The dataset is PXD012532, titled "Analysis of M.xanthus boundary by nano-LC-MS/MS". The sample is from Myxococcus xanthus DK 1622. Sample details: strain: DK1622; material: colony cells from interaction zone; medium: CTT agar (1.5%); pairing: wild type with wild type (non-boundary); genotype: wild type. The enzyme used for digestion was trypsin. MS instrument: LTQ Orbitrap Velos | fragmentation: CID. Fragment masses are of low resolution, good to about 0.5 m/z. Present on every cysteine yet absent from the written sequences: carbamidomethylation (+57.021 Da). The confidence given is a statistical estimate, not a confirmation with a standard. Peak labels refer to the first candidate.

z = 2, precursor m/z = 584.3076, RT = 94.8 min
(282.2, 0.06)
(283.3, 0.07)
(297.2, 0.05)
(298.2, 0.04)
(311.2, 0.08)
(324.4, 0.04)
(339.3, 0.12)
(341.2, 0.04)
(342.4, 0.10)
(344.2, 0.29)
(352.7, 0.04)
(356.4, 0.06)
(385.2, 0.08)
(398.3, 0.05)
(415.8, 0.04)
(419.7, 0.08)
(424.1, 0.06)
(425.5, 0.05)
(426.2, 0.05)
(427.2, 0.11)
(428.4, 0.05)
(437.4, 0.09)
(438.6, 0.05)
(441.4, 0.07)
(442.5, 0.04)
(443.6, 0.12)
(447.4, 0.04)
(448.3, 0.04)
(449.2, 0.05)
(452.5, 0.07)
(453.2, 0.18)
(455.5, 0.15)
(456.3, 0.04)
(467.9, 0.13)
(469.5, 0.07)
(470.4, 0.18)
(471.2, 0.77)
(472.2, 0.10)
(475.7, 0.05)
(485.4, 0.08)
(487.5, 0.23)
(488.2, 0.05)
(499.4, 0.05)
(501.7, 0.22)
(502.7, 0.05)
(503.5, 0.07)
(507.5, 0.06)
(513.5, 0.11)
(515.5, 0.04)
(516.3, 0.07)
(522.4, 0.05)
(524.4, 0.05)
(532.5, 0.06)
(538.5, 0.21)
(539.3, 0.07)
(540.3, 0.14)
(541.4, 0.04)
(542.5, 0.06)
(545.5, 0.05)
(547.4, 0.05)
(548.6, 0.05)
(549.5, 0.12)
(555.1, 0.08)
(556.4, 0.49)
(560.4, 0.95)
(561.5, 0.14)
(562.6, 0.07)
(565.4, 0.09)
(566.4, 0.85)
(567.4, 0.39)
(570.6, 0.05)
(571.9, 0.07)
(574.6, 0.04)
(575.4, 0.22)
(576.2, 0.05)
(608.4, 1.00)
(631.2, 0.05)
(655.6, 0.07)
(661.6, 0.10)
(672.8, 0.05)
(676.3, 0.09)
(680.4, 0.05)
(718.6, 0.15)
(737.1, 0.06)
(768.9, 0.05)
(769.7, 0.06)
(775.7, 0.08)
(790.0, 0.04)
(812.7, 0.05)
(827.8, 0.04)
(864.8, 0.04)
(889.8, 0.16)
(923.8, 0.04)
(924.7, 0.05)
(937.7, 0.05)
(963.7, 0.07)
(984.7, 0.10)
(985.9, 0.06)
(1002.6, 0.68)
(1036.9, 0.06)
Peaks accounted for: {"608.4": "y6", "356.4": "b3", "560.4": "b5", "1002.6": "b10", "339.3": "b3-NH3", "385.2": "a4", "575.4": "precursor-H2O++", "561.5": "b5 iso1"}
Candidate: LIEGFTGGNLF 0.99
Modified residues: none; Chemical formula: C55H82N12O16; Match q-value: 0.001; Species: Myxococcus xanthus; Measured neutral mass: 1166.601 Da; Peptide ends: one end was not made by the enzyme; Residues whose order the peaks leave open: L1-E3, G4-F5, T6-L10